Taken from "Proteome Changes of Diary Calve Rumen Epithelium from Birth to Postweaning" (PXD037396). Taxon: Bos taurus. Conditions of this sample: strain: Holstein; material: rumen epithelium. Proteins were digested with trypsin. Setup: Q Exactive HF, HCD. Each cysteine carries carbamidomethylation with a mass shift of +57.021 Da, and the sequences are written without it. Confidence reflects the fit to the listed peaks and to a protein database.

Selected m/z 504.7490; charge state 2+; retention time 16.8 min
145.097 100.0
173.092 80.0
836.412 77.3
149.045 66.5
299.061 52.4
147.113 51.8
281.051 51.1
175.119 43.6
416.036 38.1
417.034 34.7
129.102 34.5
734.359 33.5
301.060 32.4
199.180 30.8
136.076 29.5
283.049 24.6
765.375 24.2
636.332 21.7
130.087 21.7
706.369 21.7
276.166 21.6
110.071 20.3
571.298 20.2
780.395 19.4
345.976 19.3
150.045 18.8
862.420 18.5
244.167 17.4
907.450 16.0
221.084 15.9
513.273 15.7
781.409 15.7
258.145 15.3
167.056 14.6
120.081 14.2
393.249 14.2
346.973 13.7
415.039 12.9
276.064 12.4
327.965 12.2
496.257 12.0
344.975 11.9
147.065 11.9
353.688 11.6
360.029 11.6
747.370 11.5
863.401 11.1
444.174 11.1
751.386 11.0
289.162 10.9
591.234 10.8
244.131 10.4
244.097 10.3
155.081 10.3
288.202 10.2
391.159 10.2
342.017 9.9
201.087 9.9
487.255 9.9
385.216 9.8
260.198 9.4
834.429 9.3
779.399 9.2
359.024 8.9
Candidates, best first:
1. TAAENEFVK (confidence 90%)
Calculated monoisotopic mass: 1007.4924 Da
Error: -8.8 ppm
Bonds covered: 6 of 8
What each peak is: y1 = 147.113 | y3 = 393.249 | y5 = 636.332 | y6 = 765.375 | y7 = 836.412 | y8 = 907.450 | b2 = 173.092 | b3 = 244.131 | y1-18 = 129.102 | y1-17 = 130.087 | y6-18 = 747.370 | b2-18 = 155.081 | a2 = 145.097 | NEF internal = 391.159 | AENE internal = 444.174 | immonium F = 120.081